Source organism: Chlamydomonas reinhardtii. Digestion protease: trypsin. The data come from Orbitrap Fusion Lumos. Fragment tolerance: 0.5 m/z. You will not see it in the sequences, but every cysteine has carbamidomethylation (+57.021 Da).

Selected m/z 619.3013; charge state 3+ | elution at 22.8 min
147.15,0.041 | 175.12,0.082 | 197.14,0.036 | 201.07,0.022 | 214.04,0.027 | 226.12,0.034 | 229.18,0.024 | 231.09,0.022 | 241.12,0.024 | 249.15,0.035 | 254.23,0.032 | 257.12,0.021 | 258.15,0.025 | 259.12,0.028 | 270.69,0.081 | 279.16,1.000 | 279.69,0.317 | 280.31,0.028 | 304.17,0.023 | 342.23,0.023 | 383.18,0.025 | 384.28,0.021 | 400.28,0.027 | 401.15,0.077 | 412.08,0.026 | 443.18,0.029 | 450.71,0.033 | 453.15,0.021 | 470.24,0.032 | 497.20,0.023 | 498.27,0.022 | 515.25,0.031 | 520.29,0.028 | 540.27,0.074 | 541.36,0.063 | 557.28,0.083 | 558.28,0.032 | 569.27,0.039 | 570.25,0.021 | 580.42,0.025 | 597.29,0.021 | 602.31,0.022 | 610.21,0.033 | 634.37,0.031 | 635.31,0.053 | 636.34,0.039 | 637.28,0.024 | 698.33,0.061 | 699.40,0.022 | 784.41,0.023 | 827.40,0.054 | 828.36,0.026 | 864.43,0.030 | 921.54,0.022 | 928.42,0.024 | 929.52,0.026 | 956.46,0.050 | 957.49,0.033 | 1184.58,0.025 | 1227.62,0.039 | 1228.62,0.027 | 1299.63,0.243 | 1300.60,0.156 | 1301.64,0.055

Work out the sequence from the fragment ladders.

Precursor m/z 619.3013, charge 3+, neutral mass 1854.882 Da.

y series (read from the C-terminus; start 19.018, water plus a proton):
y1 175.12: +156.10 = R
y2 304.17: +129.05 = E
y4 557.28: +253.11 = possibly P + R (order not shown)
Between the last y ion and the whole peptide (MH+): 1298.61 = residues left unassigned

Starting from a proton (1.007), the b series reads from the N-terminus:
b2 214.04: +213.03 = possibly G + R, or N + V (order not shown)
b3 342.23: +128.19 = K/Q
b4 470.24: +128.01 = K/Q
b5 569.27: +99.03 = V
b6 698.33: +129.06 = E
b7 827.40: +129.07 = E
b8 956.46: +129.06 = E
b10 1184.58: +228.12 = possibly D + L/I, or E + V, or M + P, or N + N (order not shown)
b11 1299.63: +115.05 = D

These steps get as far as <213.03>(K/Q)(K/Q)VEEE<228.12>D<253.11>ER, leaving the gaps open.

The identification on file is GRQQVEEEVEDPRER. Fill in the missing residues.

213.03 Da is GR, whose residues add up to 213.123.
228.12 Da is VE, whose residues add up to 228.111.
253.11 Da is PR, whose residues add up to 253.154.
Its calculated mass is 1854.882 Da, and the precursor gives 1854.882.

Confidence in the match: 0.99
Matched peaks:
ion	m/z
y1	175.12
b2-NH3	197.14
b2	214.04
y4++	279.16
y2	304.17
b3	342.23
y6++	401.15
y7++	450.71
b4	470.24
y8++	515.25
y4-NH3	540.27
y4	557.28
y4 isotope	558.28
b5	569.27
b6	698.33
b6 isotope	699.40
b7	827.40
b7 isotope	828.36
b8	956.46
b8 isotope	957.49
b10	1184.58
b11	1299.63
b11 isotope	1300.60